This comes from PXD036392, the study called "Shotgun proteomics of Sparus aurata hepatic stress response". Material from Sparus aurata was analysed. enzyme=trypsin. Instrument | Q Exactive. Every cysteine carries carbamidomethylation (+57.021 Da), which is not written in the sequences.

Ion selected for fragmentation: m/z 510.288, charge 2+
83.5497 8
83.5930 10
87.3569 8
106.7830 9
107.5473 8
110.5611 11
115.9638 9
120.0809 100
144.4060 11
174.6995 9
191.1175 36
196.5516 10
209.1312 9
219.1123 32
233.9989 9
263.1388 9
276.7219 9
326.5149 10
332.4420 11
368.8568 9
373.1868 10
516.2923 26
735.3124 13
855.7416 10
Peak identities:
263.14,y2 +PF
516.29,y4 +PR
219.11,b2 +FA
373.19,b4-H2O
191.12,a2
120.08,imm(F)
Possible identities:
1) FAATIPRPF (possible, 60%)
Precursor neutral mass: 1018.561 Da